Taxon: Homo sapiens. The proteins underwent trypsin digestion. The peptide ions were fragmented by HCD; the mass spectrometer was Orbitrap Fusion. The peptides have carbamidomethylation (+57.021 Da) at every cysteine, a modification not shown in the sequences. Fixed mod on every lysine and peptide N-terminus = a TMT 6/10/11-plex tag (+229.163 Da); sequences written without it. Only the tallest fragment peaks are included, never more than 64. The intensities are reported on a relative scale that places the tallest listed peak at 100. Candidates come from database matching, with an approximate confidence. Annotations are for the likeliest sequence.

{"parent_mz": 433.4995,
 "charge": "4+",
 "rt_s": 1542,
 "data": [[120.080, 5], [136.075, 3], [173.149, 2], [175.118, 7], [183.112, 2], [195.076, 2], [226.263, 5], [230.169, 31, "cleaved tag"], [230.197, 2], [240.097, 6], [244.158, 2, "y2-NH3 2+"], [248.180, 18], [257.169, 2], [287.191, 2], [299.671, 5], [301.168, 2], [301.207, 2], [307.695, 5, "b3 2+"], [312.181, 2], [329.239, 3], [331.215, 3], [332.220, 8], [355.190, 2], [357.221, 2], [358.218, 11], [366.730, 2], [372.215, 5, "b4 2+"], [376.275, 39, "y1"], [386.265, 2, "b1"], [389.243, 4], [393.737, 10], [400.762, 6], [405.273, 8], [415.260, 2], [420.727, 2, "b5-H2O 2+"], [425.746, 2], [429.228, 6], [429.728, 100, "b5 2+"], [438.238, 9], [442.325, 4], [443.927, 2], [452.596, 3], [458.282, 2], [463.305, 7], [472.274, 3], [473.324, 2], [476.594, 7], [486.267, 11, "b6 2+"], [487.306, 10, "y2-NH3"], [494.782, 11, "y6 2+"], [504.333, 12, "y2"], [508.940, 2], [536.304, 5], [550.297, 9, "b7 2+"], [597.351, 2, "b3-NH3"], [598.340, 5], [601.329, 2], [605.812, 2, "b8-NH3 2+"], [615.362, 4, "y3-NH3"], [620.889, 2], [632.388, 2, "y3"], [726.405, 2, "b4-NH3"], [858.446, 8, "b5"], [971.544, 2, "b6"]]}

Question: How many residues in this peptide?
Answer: Its length is 10 residues.

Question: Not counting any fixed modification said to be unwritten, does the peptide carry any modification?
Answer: No modification to report.

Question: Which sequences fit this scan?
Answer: RVEEDIQQQK, probability 99%

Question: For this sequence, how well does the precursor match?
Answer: Calc. m/z 433.5005, error -2.3 ppm.

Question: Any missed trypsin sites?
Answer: The sequence shows 1: after R1.